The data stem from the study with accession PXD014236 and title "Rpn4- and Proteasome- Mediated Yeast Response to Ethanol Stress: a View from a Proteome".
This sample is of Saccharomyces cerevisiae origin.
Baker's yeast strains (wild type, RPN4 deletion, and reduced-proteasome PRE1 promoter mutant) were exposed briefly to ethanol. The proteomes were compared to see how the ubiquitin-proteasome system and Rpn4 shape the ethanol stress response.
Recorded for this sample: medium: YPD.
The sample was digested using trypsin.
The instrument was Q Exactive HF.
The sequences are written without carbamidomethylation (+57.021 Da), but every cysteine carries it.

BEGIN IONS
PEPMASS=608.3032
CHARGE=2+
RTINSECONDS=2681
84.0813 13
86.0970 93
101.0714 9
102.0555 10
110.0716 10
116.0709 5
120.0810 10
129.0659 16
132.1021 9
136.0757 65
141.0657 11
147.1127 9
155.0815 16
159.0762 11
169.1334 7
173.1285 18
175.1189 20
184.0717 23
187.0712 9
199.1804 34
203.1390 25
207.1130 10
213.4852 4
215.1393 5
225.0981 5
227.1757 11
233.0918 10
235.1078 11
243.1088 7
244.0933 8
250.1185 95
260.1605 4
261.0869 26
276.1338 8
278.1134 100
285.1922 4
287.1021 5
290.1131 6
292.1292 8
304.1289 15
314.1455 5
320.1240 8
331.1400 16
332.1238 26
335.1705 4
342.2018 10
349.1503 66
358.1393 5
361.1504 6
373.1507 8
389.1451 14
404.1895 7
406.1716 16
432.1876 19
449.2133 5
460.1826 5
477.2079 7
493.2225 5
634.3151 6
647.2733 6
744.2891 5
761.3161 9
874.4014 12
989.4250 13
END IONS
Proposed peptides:
#1 ILDLNNENDR (0.99)
Chemical formula: C49H82N16O20
Monoisotopic mass: 1214.5891 Da
Matched intensity: 22%
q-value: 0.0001
Protein match: Nuclear migration protein NUM1 (NUM1, Q00402)
Protein positions: 234-243
Species: Saccharomyces cerevisiae
Order not fixed by the main ion series: N6-E7, N8-D9
Annotation: 86.0970: Imm-L/I, 199.1804: a2, 175.1189: y1, 989.4250: y8, 874.4014: y7, 227.1757: b2, 102.0555: Imm-E, 342.2018: b3, 761.3161: y6, 404.1895: y3, 647.2733: y5, 744.2891: y6-NH3